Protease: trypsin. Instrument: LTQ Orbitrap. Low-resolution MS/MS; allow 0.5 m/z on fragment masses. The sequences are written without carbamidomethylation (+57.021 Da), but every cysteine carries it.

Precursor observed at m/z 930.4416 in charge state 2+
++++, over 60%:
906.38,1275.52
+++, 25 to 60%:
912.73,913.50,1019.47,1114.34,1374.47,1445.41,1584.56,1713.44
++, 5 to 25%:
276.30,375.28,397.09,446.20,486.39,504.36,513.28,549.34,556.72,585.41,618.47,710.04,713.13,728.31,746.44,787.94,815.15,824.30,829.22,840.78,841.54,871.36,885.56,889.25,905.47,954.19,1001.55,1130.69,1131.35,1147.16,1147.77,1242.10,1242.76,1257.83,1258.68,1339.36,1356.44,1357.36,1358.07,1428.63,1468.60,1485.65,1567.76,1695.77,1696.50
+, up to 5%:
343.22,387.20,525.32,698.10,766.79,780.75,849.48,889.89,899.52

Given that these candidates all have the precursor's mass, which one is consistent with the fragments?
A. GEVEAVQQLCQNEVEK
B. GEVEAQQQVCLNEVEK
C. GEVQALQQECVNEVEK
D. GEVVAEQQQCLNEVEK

Option A: GEVEAVQQLCQNEVEK. Matched b and y ions: 23 for A, 13 for B, 10 for C and 16 for D.

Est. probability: 99%
Annotation: y2+ (276.30) | y3+ (375.28) | a4+ (387.20) | b4-H2O+ (397.09) | b5+ (486.39) | y4+ (504.36) | b6+ (585.41) | y5+ (618.47) | b7+ (713.13) | y6-H2O+ (728.31) | y6+ (746.44) | y13++ (787.94) | b8-NH3+ (824.30) | b8+ (841.54) | y7-NH3+ (889.25) | y7+ (906.38) | b9+ (954.19) | y8-H2O+ (1001.55) | y8+ (1019.47) | b10+ (1114.34) | y10+ (1275.52) | b12-NH3+ (1339.36) | b12+ (1356.44) | b12+ M+1 (1357.36) | y11+ (1374.47) | y12-NH3+ (1428.63) | y12+ (1445.41) | b13-NH3+ (1468.60) | b13+ (1485.65) | b14-NH3+ (1567.76) | b14+ (1584.56) | b15-H2O+ (1695.77) | b15-NH3+ (1696.50) | b15+ (1713.44)